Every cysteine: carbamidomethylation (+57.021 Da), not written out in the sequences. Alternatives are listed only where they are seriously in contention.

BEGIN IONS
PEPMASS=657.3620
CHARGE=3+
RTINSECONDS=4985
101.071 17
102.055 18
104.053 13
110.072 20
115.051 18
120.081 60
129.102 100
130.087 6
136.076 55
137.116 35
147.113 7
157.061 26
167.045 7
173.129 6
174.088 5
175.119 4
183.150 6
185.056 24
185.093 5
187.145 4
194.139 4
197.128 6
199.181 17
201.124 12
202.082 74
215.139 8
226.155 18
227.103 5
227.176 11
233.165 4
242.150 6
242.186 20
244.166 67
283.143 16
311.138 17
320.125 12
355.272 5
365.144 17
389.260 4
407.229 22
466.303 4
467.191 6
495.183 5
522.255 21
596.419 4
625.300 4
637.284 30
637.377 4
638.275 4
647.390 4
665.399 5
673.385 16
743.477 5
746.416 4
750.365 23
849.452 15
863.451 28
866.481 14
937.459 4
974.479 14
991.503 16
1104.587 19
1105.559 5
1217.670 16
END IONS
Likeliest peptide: SNYFLKIIQLLDDYPK [99%]
Modifications: none
Molecular formula: C94H144N20O26
Error: +4.1 ppm
Neutral mass: 1969.064 Da
Order not fixed by the main ion series: S1-N2, F4-L5
Marked peaks:
mz,ion
101.071,Imm-Q
120.081,Imm-F
129.102,y1-H2O
130.087,y1-NH3
136.076,Imm-Y
147.113,y1
174.088,a2
185.056,b2-NH3
199.181,int II-CO
202.082,b2
226.155,y2-H2O
227.176,int II
242.150,int IQ
242.186,int LK
244.166,y2
283.143,int YF-CO
311.138,int YF
355.272,int LKI
365.144,b3
407.229,y3
495.183,b4-NH3
522.255,y4
625.300,b5
637.284,y5
673.385,y11^2+
750.365,y6
849.452,b7-NH3
863.451,y7
866.481,b7
974.479,y8-NH3
991.503,y8
1104.587,y9
1217.670,y10

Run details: Sample origin: Homo sapiens. The enzyme used for digestion was trypsin. MS/MS fragmentation: HCD.